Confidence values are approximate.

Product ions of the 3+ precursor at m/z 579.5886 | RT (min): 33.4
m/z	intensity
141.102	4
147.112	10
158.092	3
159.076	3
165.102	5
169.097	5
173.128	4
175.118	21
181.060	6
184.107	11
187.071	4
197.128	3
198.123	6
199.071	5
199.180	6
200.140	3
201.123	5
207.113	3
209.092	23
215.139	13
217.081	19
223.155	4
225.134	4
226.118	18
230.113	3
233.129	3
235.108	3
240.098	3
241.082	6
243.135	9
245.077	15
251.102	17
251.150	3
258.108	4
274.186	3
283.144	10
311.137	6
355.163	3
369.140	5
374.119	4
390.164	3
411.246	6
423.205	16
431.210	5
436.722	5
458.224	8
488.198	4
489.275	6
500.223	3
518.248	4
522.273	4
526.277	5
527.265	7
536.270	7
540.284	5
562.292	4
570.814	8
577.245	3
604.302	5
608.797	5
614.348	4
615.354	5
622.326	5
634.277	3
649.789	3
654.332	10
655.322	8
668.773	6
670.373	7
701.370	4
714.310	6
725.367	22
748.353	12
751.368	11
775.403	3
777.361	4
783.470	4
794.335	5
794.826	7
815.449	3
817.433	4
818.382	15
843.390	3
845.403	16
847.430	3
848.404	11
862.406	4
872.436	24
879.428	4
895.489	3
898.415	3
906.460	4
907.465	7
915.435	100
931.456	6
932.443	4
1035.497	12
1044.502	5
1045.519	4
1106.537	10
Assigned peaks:
y1-NH3	158.092
y1	175.118
a2	217.081
b2	245.077
y2	274.186
b3	374.119
y3	411.246
y7(2+)	436.722
y8(2+)	518.248
y4-H2O	522.273
y4	540.284
y10-H2O(2+)	608.797
y5	654.332
y6	725.367
y7	872.436
y8	1035.497
y9	1106.537
Assignment: DEEEQAYFANEHVR
Assignment confidence: 0.99
Matched intensity: 22%; Cleavages seen: 11 of 13; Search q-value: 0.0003; Order not fixed by the main ion series: D1-E2, E4-Q5

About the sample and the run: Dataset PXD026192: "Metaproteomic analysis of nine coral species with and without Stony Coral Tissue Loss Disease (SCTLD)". Recorded for this sample: organism: Dichocoenia stokesii; material: coral nubbin (tissue with skeleton). Peptides were generated by digestion with trypsin. The instrument used was Orbitrap Fusion Lumos.